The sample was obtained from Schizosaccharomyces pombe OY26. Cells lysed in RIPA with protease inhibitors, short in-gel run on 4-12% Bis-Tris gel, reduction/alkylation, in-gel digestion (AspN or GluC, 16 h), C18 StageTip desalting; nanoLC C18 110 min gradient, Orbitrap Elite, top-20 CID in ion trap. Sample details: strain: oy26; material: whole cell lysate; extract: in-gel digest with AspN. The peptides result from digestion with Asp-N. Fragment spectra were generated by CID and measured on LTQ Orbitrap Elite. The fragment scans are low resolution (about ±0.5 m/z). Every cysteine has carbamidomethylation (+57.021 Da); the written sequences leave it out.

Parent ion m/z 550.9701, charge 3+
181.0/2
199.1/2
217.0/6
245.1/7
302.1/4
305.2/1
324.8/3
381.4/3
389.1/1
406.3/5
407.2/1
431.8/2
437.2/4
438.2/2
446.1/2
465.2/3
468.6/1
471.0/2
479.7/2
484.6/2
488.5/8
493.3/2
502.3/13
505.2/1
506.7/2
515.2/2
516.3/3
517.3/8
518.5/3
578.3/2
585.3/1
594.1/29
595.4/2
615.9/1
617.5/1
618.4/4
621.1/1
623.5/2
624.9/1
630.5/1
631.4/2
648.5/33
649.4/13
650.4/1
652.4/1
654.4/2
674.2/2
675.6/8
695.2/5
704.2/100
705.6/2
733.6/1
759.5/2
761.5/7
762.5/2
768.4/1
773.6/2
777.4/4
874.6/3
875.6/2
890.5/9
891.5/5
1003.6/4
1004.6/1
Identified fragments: 406.3 (y4), 648.5 (y6), 324.8 (y6(2+)), 761.5 (y7), 381.4 (y7(2+)), 874.6 (y8), 594.1 (y11(2+)), 675.6 (y12(2+)), 704.2 (y13(2+)), 245.1 (b2), 302.1 (b3), 465.2 (b4), 578.3 (b5), 777.4 (b7), 890.5 (b8), 446.1 (b8(2+)), 1003.6 (b9), 517.3 (y5-H2O), 502.3 (b9(2+) or y9(2+)), 407.2 (y4 iso1), 762.5 (y7 iso1), 891.5 (b8 iso1), 1004.6 (b9 iso1)
Shortlist: {"DEGYLAKILIETGTK": "99%"}
Molecular formula: C74H123N17O25 | Theoretical neutral mass: 1649.8876 Da | Precursor error: +0.5 ppm | Intensity explained: 73% | Cleavages seen: 8 of 14 | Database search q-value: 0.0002 | Protein match: Dihydrolipoyllysine-residue acetyltransferase component of pyruvate dehydrogenase complex, mitochondrial (lat1, O59816) | Position in protein: 103-117 | Taxon: Schizosaccharomyces pombe | Observed mass: 1649.888 Da